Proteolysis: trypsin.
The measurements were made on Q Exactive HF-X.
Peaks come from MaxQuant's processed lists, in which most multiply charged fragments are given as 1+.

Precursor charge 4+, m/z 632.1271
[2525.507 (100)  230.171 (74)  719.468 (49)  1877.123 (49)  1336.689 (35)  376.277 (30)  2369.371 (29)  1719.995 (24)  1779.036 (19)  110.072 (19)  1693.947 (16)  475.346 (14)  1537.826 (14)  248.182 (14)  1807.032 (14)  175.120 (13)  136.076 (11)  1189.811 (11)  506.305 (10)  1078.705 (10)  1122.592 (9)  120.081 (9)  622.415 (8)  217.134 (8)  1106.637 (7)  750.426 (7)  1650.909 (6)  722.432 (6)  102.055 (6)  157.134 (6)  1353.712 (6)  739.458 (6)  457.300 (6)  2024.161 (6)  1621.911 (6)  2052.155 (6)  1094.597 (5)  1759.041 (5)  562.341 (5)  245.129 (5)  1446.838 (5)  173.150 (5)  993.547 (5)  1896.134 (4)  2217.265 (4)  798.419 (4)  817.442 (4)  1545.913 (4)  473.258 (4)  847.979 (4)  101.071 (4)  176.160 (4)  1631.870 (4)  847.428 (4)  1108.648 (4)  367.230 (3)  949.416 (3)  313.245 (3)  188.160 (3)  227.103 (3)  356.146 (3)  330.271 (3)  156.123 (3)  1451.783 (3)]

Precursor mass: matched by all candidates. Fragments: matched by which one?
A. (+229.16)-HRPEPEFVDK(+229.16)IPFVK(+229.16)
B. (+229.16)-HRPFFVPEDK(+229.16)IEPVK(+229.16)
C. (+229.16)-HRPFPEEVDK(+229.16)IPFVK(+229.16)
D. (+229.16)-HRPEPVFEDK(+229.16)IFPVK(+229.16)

The answer is (+229.16)-HRPFPEEVDK(+229.16)IPFVK(+229.16), option C. Counting the matched b and y ions gives 10 for A, 4 for B, 12 for C and 8 for D.

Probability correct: 99%
Fragment matches:
m/z 102.055: immonium E
m/z 110.072: immonium H
m/z 120.081: immonium F
m/z 230.171: whole tag
m/z 356.146: int(PEE)
m/z 367.230: b1+
m/z 376.277: y1+
m/z 475.346: y2+
m/z 506.305: b2-NH3+
m/z 622.415: y3+
m/z 719.468: y4+
m/z 750.426: b4-NH3+
m/z 993.547: b6+
m/z 1094.597: a7+
m/z 1122.592: b7+
m/z 1189.811: y6+
m/z 1336.689: b9+
m/z 1693.947: b10+
m/z 1759.041: y11+
m/z 1779.036: a11+
m/z 1807.032: b11+
m/z 2525.507: parent+